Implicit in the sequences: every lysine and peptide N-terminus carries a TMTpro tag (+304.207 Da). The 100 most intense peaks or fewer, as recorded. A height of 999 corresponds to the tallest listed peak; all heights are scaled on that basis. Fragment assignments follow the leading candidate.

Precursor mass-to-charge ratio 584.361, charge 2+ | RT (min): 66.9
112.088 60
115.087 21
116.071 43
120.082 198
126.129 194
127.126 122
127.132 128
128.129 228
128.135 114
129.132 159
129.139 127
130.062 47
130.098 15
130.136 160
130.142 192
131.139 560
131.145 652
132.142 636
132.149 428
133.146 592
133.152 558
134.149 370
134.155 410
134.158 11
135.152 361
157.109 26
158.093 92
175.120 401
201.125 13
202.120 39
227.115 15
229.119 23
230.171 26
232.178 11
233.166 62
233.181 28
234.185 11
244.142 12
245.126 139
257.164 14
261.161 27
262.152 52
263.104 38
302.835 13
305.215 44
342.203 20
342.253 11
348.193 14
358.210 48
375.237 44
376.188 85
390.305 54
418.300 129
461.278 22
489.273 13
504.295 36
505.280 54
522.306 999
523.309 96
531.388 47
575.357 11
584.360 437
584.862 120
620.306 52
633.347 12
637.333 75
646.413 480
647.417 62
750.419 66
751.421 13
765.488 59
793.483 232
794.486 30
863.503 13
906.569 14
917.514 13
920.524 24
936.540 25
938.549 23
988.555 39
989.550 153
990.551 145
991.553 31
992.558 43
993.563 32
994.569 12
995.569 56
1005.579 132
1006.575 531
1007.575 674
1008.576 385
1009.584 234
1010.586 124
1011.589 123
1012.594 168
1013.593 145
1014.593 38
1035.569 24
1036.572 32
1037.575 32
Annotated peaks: y1+ at 175.120, y2+ at 262.152, y3+ at 375.237, y4+ at 522.306, y5+ at 637.333, y6+ at 750.419, b1+ at 418.300, b2+ at 531.388, b3+ at 646.413, b4+ at 793.483, b5+ at 906.569, y1-H2O+ at 157.109, y1-NH3+ at 158.093, y2-H2O+ at 244.142, y2-NH3+ at 245.126, y3-NH3+ at 358.210, y4-H2O+ at 504.295, y4-NH3+ at 505.280, y5-NH3+ at 620.306, a1+ at 390.305, a4+ at 765.488, prec-H2O++ at 575.357, prec++ at 584.360, int. LS at 201.125, int. LD at 229.119, int. FL-CO at 233.166, int. FL at 261.161, int. DF at 263.104, int. FLS at 348.193, int. LDF at 376.188, int. LDFL at 489.273, imm R-NH3 at 112.088, imm F at 120.082, whole tag at 305.215, reporter at 126.129, reporter at 127.126, reporter at 127.132, reporter at 128.129, reporter at 128.135, reporter at 129.132, reporter at 129.139, reporter at 130.136, reporter at 130.142, reporter at 131.139, reporter at 131.145, reporter at 132.142, reporter at 132.149, reporter at 133.146, reporter at 133.152, reporter at 134.149, reporter at 134.155, reporter at 134.158, reporter at 135.152, y4+ isotope at 523.309, prec++ isotope at 584.862, b3+ isotope at 647.417, y6+ isotope at 751.421, b4+ isotope at 794.486
Hits:
* LLDFLSR, 0.99
Elemental formula: C48[13C]7H91N11[15N]2O14

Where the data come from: Sampled organism(s): Mus musculus. The proteins underwent trypsin digestion. Tandem mass spectra were obtained on Q Exactive HF by means of HCD fragmentation.